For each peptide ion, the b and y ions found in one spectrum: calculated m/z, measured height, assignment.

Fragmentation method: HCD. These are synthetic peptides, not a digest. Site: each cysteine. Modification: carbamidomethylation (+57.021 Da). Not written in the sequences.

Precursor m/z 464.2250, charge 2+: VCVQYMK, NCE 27
147.11:116 "y1+"
260.11:382 "b2+"
278.15:92 "y2+"
334.68:3 "y5++"
359.17:36 "b3+"
414.69:180 "y6++"
441.22:199 "y3+"
487.23:19 "b4+"
569.28:204 "y4+"
650.30:28 "b5+"
668.34:999 "y5+"
828.37:916 "y6+"

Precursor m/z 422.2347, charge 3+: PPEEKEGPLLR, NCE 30
175.12:193 "y1+"
195.11:67 "b2+"
249.67:183 "y4++"
278.18:45 "y5++"
288.20:166 "y2+"
324.16:46 "b3+"
355.67:52 "b6++"
384.18:35 "b7++"
401.29:181 "y3+"
406.75:79 "y7++"
453.20:93 "b4+"
471.27:84 "y8++"
489.25:8 "b9++"
498.34:314 "y4+"
535.80:122 "y9++"
555.36:746 "y5+"
581.29:106 "b5+"
584.32:999 "y10++"
684.40:456 "y6+"
710.34:18 "b6+"
767.36:27 "b7+"
812.50:200 "y7+"
941.54:279 "y8+"
1070.58:106 "y9+"

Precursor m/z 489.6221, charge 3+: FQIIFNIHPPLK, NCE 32
147.11:94 "y1+"
227.65:16 "y4++"
260.20:24 "y2+"
276.13:323 "b2+"
357.25:132 "y3+"
389.22:45 "b3+"
454.30:999 "y4+"
483.28:53 "y8++"
507.28:13 "b8++"
539.82:40 "y9++"
591.36:78 "y5+"
596.37:15 "y10++"
649.37:14 "b5+"
704.45:21 "y6+"
763.41:13 "b6+"
818.49:47 "y7+"
876.50:16 "b7+"
965.56:183 "y8+"
1078.64:44 "y9+"

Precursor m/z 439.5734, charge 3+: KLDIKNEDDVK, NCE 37
147.11:940 "y1+"
242.19:148 "b2+"
246.18:999 "y2+"
299.70:4 "b5++"
356.72:8 "b6++"
357.21:213 "b3+"
361.21:119 "y3+"
421.24:10 "b7++"
424.21:68 "y7++"
470.30:76 "b4+"
476.24:103 "y4+"
478.76:13 "b8++"
480.75:33 "y8++"
536.27:12 "b9++"
538.27:16 "y9++"
594.81:8 "y10++"
598.39:27 "b5+"
605.28:74 "y5+"
712.44:4 "b6+"
719.32:191 "y6+"
841.48:8 "b7+"
847.42:77 "y7+"
956.50:4 "b8+"
960.50:13 "y8+"
1071.53:6 "b9+"
1075.53:11 "y9+"

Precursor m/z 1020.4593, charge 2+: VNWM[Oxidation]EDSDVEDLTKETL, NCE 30
132.10:177 "y1+"
214.12:967 "b2+"
233.15:280 "y2+"
362.19:104 "y3+"
400.20:847 "b3+"
490.29:999 "y4+"
547.23:328 "b4+"
591.33:897 "y5+"
676.28:119 "b5+"
704.42:340 "y6+"
791.30:121 "b6+"
819.45:382 "y7+"
913.90:400 "y15++"
948.49:494 "y8+"
970.93:127 "y16++"
993.36:297 "b8+"
1047.56:341 "y9+"
1092.43:155 "b9+"
1162.58:218 "y10+"
1249.62:392 "y11+"
1364.64:454 "y12+"
1493.69:656 "y13+"
1640.72:356 "y14+"
1826.80:173 "y15+"

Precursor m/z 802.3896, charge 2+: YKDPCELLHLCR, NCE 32
175.12:97 "y1+"
292.17:206 "b2+"
335.15:77 "y2+"
407.19:338 "b3+"
448.23:120 "y3+"
550.77:73 "y8++"
585.29:285 "y4+"
599.30:600 "y9++"
656.81:160 "y10++"
698.38:221 "y5+"
720.86:102 "y11++"
811.46:151 "y6+"
940.50:137 "y7+"
1019.49:35 "b8+"
1100.53:141 "y8+"
1197.59:999 "y9+"
1269.63:37 "b10+"
1312.61:284 "y10+"
1429.66:30 "b11+"

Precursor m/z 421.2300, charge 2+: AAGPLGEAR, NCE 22
143.08:161 "b2+"
175.12:8 "y1+"
200.10:65 "b3+"
246.16:45 "y2+"
273.16:17 "y5++"
297.16:11 "b4+"
321.68:543 "y6++"
350.19:999 "y7++"
375.20:34 "y3+"
385.71:122 "y8++"
410.24:42 "b5+"
432.22:319 "y4+"
467.26:9 "b6+"
545.30:143 "y5+"
596.30:8 "b7+"
642.36:138 "y6+"
667.34:2 "b8+"
699.38:385 "y7+"
770.42:29 "y8+"

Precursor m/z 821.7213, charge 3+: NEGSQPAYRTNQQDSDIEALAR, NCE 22
175.12:11 "y1+"
244.09:268 "b2+"
246.16:14 "y2+"
301.11:72 "b3+"
359.24:7 "y3+"
388.15:100 "b4+"
430.28:22 "y4+"
502.23:7 "b9++"
516.20:176 "b5+"
552.76:4 "b10++"
559.32:35 "y5+"
609.78:4 "b11++"
613.26:5 "b6+"
623.31:10 "y11++"
672.40:26 "y6+"
673.81:24 "b12++"
680.33:12 "y12++"
684.29:10 "b7+"
730.85:12 "y13++"
737.84:28 "b13++"
787.43:21 "y7+"
795.35:23 "b14++"
808.90:82 "y14++"
838.87:5 "b15++"
847.36:9 "b8+"
874.46:41 "y8+"
890.43:52 "y15++"
896.38:12 "b16++"
925.95:37 "y16++"
952.92:12 "b17++"
974.48:999 "y17++"
989.49:54 "y9+"
1003.46:8 "b9+"
1038.51:104 "y18++"
1052.96:5 "b19++"
1082.02:76 "y19++"
1104.51:8 "b10+"
1110.54:265 "y20++"
1117.55:27 "y10+"
1218.55:7 "b11+"
1346.61:5 "b12+"